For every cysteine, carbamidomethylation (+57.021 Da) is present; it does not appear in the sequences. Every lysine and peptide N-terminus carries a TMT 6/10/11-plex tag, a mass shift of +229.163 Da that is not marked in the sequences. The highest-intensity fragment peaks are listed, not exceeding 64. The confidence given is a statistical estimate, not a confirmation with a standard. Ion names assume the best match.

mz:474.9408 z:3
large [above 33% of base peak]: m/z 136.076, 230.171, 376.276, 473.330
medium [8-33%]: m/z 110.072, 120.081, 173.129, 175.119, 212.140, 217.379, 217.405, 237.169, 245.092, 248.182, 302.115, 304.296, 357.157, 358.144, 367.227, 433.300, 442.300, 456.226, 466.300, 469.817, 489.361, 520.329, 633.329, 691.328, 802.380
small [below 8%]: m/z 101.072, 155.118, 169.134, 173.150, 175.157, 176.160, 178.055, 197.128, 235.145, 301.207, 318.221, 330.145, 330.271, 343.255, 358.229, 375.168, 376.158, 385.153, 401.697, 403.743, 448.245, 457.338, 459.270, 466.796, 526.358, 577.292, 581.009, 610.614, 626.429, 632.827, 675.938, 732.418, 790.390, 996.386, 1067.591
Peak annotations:
376.28  y1 +K
433.30  y2 +G
520.33  y3 +S
301.21  b1 +A
448.25  b2 +M(+15.99)
577.29  b3 +E
691.33  b4 +N
790.39  b5 +V
358.23  y5-17^2+
230.17  tag ion
Matches: {"AM(+15.99)ENVLSGK": "very likely"}
Modified residues: oxidation on M2; Theoretical neutral mass: 1421.7954 Da; Error: +3.6 ppm; Intensity explained: 23%; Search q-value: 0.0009; Species: Rattus norvegicus; Neutral mass: 1421.801 Da

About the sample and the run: The specimen is from Rattus norvegicus. Experimental condition: material: adenohypophysis; multiplexed conditions: negative control and GnRH (gonadorelin) treated. Cleavage enzyme: trypsin. Measured on Q Exactive HF (HCD).